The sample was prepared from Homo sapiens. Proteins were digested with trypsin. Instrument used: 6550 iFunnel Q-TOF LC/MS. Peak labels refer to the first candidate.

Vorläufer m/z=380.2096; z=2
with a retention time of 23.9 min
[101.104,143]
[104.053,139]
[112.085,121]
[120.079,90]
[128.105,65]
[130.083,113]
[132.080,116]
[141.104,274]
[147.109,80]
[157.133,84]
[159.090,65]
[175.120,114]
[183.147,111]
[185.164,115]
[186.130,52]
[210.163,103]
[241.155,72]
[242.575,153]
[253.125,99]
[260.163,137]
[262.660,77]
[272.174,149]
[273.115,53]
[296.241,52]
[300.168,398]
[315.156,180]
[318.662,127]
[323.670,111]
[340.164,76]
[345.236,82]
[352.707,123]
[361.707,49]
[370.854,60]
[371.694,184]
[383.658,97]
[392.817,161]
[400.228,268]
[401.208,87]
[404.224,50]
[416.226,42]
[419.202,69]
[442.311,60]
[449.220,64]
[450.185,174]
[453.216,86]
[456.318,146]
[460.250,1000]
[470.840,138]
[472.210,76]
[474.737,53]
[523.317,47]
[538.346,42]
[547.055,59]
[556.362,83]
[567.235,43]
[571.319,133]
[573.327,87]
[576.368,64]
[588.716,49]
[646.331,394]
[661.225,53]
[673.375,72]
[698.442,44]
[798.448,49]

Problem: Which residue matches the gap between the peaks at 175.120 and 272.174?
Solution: A gap of 97.054 fits proline (P), residue mass 97.053.

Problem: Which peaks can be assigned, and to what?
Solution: y1 (175.120); y2 (272.174); b3 (300.168); prec-NH3++ (371.694); y4 (460.250); y5-NH3 (571.319)

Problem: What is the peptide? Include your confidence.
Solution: GNKTSPR, probability 0.90

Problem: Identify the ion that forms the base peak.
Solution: It is y4 at m/z 460.250: the last 4 residues (TSPR), charge 1+.